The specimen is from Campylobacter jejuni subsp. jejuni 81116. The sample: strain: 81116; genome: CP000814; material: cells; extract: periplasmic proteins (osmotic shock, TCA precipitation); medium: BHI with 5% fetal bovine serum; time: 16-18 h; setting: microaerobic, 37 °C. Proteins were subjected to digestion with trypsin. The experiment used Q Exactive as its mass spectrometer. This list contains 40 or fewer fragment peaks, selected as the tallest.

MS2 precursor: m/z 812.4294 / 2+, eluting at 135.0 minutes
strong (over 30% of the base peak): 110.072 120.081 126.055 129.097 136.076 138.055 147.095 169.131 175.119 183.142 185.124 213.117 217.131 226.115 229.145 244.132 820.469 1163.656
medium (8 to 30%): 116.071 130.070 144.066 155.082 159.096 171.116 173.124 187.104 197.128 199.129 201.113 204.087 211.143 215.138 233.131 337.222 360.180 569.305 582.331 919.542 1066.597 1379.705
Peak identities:
120.081 F immonium
175.119 y1
582.331 y10^2
820.469 y7
919.542 y8
1066.597 y9
1163.656 y10
Candidate sequences: {"IMTDPFVGQLTFVR": 0.85, "ITMDPFVGQLTFVR": 0.05}
These differ by one swap of neighbours.
Mods: none
Theoretical neutral mass: 1622.8490 Da
Precursor error: -3.0 ppm
Protein: Elongation factor G (fusA, A8FKR7)
Taxon: Campylobacter jejuni
Measured neutral mass: 1622.844 Da